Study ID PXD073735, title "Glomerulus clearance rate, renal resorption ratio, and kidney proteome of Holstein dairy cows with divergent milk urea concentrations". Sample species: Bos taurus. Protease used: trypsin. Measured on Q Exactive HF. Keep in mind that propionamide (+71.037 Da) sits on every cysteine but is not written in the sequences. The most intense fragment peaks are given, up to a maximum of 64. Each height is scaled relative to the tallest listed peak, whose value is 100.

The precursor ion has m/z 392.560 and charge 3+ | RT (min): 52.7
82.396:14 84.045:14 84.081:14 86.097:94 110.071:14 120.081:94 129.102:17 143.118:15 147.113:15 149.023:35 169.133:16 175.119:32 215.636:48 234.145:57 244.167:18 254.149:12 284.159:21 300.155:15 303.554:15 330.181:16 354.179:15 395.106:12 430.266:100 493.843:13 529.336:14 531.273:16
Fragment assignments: [(147.11, "y1"), (234.15, "y2"), (430.27, "y4"), (215.64, "y4++"), (529.34, "y5"), (300.16, "b3"), (129.10, "y1-H2O"), (143.12, "a2"), (284.16, "int(PVS)"), (84.05, "E-H2O immonium"), (84.08, "K-NH3 immonium"), (120.08, "F immonium")]
Peptide call: VAEVTFVPVSK, probability 99%
Modified residues: none | Molecular formula: C55H90N12O16 | Theoretical neutral mass: 1174.6598 Da | Matched intensity: 57% | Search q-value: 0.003 | From protein: Selenocysteine lyase (SCLY, A2VDS1) | Residues: 153-163